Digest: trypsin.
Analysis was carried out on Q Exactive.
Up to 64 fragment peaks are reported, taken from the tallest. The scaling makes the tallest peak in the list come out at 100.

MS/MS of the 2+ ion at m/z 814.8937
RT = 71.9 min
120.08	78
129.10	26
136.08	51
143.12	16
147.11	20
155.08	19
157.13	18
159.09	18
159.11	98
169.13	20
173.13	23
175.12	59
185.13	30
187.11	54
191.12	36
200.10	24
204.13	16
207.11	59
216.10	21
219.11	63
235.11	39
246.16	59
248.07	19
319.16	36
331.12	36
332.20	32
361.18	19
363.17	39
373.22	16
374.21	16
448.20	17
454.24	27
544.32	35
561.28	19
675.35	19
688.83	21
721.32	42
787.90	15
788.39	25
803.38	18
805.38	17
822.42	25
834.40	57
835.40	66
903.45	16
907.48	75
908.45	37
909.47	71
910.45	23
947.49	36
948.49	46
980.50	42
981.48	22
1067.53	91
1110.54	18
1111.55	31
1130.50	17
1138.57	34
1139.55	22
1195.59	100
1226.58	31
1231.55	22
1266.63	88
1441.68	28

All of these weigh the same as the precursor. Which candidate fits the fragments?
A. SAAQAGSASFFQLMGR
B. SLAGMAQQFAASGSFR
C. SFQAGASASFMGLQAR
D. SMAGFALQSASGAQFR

Choose C, SFQAGASASFMGLQAR.

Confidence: firm
Peak annotations: 175.12 -> y1 +R; 246.16 -> y2 +A; 374.21 -> y3 +Q; 544.32 -> y5 +GL; 675.35 -> y6 +M; 822.42 -> y7 +F; 909.47 -> y8 +S; 980.50 -> y9 +A; 1067.53 -> y10 +S; 1138.57 -> y11 +A; 1195.59 -> y12 +G; 1266.63 -> y13 +A; 235.11 -> b2 +SF; 363.17 -> b3 +Q; 688.83 -> y14-H2O^2; 207.11 -> a2; 200.10 -> int AGA; 216.10 -> int GAS; 120.08 -> immonium F